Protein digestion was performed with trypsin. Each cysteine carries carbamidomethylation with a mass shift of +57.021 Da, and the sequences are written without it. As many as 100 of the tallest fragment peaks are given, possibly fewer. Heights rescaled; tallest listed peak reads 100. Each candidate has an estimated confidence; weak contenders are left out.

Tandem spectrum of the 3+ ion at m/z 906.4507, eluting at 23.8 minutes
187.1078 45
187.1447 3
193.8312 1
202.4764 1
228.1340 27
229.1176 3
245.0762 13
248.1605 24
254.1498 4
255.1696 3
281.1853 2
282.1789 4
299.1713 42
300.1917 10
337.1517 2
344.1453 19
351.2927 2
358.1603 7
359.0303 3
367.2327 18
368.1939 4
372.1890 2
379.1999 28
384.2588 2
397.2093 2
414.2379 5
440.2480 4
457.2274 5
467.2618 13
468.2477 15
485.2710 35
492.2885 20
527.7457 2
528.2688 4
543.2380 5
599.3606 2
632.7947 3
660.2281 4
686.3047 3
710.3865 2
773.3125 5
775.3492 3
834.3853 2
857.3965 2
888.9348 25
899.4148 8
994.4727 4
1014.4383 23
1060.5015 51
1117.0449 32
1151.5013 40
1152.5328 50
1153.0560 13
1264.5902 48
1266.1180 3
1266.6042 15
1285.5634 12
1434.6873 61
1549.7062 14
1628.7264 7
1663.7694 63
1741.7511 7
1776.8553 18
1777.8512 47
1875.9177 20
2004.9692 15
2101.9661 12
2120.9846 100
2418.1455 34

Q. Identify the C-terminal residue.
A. It is lysine (K).

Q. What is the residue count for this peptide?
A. Peptide length = 24 residues.

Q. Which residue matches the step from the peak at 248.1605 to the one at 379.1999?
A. A gap of 131.0394 fits methionine (M), residue mass 131.0405.

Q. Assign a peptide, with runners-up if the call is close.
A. SVLNAIDEVINDGIIHDEYDIMTK (very high)

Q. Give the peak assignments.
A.
187.1078 b2
228.1340 int LN
229.1176 int ID
245.0762 int DE
248.1605 y2
282.1789 b3-18
299.1713 int LNA
300.1917 b3
344.1453 int DEV
358.1603 int IDE
379.1999 y3
397.2093 b4-17
414.2379 b4
457.2274 int IDEV
467.2618 b5-18
468.2477 b5-17
485.2710 b5
492.2885 y4
632.7947 y10^2+
775.3492 y13^2+
888.9348 y15^2+
899.4148 y7
994.4727 y17-17^2+
1014.4383 y8
1060.5015 y18^2+
1117.0449 y19^2+
1151.5013 y9
1152.5328 y20^2+
1264.5902 y10
1266.1180 y22^2+
1266.6042 b12-17
1434.6873 y12
1549.7062 y13
1663.7694 y14
1776.8553 y15
1875.9177 y16
2004.9692 y17
2101.9661 y18-18
2418.1455 y21